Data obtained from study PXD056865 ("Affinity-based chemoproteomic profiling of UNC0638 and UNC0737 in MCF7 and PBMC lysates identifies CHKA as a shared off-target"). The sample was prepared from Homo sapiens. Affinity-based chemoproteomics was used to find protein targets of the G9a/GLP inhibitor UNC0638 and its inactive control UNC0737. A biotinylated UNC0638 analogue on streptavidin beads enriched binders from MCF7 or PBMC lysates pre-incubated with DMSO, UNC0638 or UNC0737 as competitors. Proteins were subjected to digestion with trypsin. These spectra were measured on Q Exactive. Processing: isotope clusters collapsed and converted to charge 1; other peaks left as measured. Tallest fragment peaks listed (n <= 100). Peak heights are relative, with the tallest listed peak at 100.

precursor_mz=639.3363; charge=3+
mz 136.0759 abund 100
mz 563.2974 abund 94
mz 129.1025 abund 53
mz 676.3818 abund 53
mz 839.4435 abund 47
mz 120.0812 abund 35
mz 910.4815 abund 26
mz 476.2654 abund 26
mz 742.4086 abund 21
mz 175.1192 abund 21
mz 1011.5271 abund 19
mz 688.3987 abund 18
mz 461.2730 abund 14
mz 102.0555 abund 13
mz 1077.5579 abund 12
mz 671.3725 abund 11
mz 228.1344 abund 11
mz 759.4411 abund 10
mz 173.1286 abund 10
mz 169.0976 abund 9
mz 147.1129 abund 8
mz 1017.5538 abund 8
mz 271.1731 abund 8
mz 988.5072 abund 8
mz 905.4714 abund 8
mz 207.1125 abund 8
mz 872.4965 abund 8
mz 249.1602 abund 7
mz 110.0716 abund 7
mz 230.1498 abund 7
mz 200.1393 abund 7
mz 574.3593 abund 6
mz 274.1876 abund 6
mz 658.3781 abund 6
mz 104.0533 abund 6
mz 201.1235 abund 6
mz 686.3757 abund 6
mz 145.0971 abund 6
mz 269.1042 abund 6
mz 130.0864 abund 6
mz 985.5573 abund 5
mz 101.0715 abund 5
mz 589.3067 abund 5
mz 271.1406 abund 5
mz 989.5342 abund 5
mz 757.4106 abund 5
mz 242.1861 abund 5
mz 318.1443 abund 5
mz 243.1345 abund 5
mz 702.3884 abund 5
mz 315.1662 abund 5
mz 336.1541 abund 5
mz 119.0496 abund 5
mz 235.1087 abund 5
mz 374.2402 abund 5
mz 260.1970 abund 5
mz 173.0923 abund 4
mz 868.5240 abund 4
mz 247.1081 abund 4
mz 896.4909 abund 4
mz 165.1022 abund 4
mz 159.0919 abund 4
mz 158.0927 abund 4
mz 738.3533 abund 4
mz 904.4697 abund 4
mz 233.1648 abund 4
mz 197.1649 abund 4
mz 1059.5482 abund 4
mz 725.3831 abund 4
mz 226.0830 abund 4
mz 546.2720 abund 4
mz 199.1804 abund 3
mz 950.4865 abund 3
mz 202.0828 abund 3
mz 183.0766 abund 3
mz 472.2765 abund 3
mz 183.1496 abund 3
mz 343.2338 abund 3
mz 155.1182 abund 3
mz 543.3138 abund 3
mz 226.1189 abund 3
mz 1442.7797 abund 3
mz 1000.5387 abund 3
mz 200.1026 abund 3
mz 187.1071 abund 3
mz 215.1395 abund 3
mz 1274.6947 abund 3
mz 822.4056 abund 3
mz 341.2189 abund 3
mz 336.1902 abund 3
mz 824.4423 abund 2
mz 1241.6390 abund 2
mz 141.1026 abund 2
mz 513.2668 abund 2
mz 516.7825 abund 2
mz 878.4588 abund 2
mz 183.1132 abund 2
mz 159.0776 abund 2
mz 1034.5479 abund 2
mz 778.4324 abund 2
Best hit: TKLEAQAYTAYLSGMLR, probability 0.99
PTMs: none; Elemental formula: C85H138N22O26S; Theoretical neutral mass: 1914.9873 Da; Intensity explained: 61%; From protein: Signal recognition particle subunit SRP68 (SRP68, Q9UHB9); Observed mass: 1914.987 Da; Residues the ladder does not order: T1-K2, G14-L16
Peak assignments: 101.0715 imm Q, 102.0555 imm E, 104.0533 imm M, 136.0759 imm Y, 145.0971 int TA-28, 158.0927 y1-17, 173.0923 int TA, 173.1286 int LS-28, 175.1192 y1, 183.1132 int LS-18, 200.1026 int AQ, 201.1235 int LS, 207.1125 int AY-28, 215.1395 int LE-28, 230.1498 b2, 235.1087 int AY, 242.1861 int KL, 243.1345 int LE, 271.1406 int AQA, 271.1731 y2-17, 318.1443 int AYT-18, 336.1541 int AYT, 336.1902 b6^2+, 343.2338 b3, 472.2765 b4, 476.2654 y4, 543.3138 b5, 546.2720 y5-17, 563.2974 y5, 671.3725 b6, 676.3818 y6, 725.3831 b7-17, 742.4086 b7, 839.4435 y7, 905.4714 b8, 910.4815 y8, 988.5072 b9-18, 1011.5271 y9, 1059.5482 b10-18, 1077.5579 b10